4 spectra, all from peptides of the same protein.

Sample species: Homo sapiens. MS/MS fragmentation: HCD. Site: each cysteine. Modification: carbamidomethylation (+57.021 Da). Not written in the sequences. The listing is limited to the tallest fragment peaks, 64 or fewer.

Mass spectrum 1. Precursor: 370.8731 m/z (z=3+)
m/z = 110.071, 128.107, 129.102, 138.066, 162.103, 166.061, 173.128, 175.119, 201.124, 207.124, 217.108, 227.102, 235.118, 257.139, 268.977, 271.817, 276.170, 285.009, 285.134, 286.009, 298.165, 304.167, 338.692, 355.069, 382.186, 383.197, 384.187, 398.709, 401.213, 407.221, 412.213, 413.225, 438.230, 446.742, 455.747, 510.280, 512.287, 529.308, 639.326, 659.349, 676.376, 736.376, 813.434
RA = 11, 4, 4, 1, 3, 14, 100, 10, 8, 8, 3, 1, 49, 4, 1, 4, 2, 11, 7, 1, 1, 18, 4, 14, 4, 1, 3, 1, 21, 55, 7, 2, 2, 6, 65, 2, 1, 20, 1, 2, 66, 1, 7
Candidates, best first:
* SLPHFKPER (99%)
Labelled peaks: a2 173.128, y5 676.376, y7++ 455.747, y6++ 407.221, internal-PH 235.118, y3 401.213, y4 529.308, y7+++ 304.167, immonium H 110.071, y1 175.119, b2 201.124, internal-PH-CO 207.124, y6 813.434, internal-HF 285.134, y7-H2O++ 446.742, internal-PHF 382.186, internal-HF-CO 257.139, y5++ 338.692, y6+++ 271.817, y3-NH3 384.187, internal-PHFK 510.280, internal-FK 276.170, y5-NH3 659.349, internal-HFK 413.225, y8++ 512.287, internal-PHFKPE 736.376, y6-NH3++ 398.709, internal-PE 227.102

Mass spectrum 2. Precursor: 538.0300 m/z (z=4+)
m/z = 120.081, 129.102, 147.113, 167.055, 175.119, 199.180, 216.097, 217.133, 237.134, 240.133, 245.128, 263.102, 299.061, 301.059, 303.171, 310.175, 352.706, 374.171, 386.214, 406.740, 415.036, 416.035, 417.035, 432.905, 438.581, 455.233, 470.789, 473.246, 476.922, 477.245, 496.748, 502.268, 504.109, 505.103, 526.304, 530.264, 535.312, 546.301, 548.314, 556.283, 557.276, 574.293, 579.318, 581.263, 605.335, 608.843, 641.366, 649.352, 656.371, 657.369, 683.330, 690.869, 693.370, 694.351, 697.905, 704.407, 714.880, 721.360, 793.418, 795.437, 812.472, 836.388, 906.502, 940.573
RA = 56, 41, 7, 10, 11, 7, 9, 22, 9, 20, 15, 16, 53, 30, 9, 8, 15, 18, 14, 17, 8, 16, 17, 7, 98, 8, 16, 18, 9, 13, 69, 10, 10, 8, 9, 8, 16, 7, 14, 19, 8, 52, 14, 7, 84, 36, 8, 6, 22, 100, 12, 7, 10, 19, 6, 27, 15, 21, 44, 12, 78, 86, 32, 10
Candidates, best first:
* RTQSTFDPFEKPANQVKR (90%)
Labelled peaks: y11++ 657.369, y11+++ 438.581, b7 836.388, y7 812.472, immonium F 120.081, b5 574.293, y10++ 608.843, internal-PF-CO 217.133, b6 721.360, b5-H2O 556.283, internal-PFE 374.171, b4 473.246, y7++ 406.740, y8++ 470.789, y9++ 535.312, internal-FD 263.102, internal-PF 245.128, y12++ 714.880, b3 386.214, y1 175.119, y8 940.573, a6 693.370, internal-PFEK 502.268, y12+++ 476.922, y9-H2O++ 526.304, internal-QS 216.097, b4-H2O 455.233, a5 546.301

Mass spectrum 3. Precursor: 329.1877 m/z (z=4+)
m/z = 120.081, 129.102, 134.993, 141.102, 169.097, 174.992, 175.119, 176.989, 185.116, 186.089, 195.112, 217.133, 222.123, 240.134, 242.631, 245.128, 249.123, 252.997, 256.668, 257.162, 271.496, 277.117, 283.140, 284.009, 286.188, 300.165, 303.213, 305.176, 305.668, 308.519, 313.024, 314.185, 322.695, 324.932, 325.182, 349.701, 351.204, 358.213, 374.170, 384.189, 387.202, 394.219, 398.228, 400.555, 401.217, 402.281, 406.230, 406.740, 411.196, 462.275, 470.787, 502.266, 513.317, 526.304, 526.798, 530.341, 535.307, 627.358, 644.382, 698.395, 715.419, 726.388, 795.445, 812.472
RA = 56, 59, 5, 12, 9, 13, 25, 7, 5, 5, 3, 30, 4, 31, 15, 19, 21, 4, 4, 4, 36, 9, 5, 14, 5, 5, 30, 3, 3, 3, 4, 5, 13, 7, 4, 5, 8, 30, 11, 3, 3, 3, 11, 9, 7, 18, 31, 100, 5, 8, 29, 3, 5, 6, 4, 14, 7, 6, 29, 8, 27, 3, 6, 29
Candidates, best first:
* PFEKPANQVKR (99%)
Labelled peaks: y7++ 406.740, immonium F 120.081, y7+++ 271.496, y10+++ 406.230, a2 217.133, y6++ 358.213, y2 303.213, y5 644.382, y8++ 470.787, y7 812.472, y6 715.419, y1 175.119, internal-FE-CO 249.123, b2 245.128, y3 402.281, b4-H2O++ 242.631, y4 530.341, y5++ 322.695, internal-PA-CO 141.102, b3 374.170, y7-NH3++ 398.228, internal-FE 277.117, internal-PA 169.097, y8-NH3++ 462.275, y6-NH3 698.395, y9++ 535.307, precursor-NH3++++ 324.932, y9-H2O++ 526.304, y5-NH3 627.358, y7-NH3 795.445, internal-PANQ 411.196, y4-NH3 513.317, y5-NH3++ 314.185, internal-PAN 283.140, b5++ 300.165, y6-NH3++ 349.701, y2-NH3 286.188, precursor-NH3++++ isotope 325.182, y9-NH3++ 526.798, y4-NH3++ 257.162, b4 502.266, b7-NH3++ 384.189

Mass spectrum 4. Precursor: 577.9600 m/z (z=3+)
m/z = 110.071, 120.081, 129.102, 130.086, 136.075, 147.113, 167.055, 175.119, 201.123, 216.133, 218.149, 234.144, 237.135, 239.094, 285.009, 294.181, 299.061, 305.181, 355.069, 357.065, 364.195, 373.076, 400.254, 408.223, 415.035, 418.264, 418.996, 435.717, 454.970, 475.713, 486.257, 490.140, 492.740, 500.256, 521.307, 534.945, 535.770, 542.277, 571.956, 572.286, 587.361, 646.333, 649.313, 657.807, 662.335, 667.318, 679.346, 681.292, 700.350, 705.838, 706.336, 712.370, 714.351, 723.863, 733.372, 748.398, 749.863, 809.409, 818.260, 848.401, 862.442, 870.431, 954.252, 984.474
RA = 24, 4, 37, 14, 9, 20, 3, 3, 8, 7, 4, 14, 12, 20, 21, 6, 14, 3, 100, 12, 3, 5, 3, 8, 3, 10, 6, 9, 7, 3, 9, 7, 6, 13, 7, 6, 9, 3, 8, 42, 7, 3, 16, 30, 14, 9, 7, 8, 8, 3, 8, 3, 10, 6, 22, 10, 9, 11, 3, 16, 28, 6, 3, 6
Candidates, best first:
* [Carbamyl]-NKLSYVNHAEDLASK (99%)
Labelled peaks: precursor-NH3+++ 572.286, y1-H2O 129.102, b11++ 657.807, b7 862.442, immonium H 110.071, y7 733.372, y1 147.113, y2 234.144, y6 662.335, y1-NH3 130.086, b8++ 500.256, b6 748.398, y4 418.264, b12++ 714.351, immonium Y 136.075, y12++ 667.318, b13++ 749.863, y8++ 435.717, b9++ 535.770, precursor-H2O+++ 571.956, y4-NH3++ 201.123, y2-H2O 216.133, y9 984.474, y9++ 492.740, y8 870.431, y13++ 723.863, b12-NH3++ 705.838, y3 305.181, y10++ 542.277, y4-H2O 400.254

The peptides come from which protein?
Cyclin-dependent kinase 14 (CDK14, O94921).

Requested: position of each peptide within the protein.
RTQSTFDPFEKPANQVKR (75-92), PFEKPANQVKR (82-92), SLPHFKPER (362-370), NKLSYVNHAEDLASK (384-398).

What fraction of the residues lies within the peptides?
The protein has 469 residues and they cover 42 of them (9%).